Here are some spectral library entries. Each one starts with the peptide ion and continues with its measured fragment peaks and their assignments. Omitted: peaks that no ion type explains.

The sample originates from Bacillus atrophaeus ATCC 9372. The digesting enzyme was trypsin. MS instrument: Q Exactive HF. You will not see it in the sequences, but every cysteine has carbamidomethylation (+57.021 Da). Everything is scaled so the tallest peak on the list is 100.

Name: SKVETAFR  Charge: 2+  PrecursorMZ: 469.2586
84.081  22 K-17 immonium
175.119  15 y1
198.124  16 b2-18
216.134  51 b2
297.191  17 b3-18
315.202  18 b3
425.746  10 y7^2+
494.271  28 y4
623.313  68 y5
722.381  100 y6
Probability: 0.99

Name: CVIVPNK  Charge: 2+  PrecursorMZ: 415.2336
70.066  86 P immonium
72.081  40 V immonium
84.081  67 K-17 immonium
86.097  75 L/I immonium
129.102  100 y1-18
130.086  20 y1-17
147.113  48 y1
232.111  93 a2
260.107  19 b2
358.208  93 y3
373.190  12 b3
457.275  14 y4
Probability: 0.98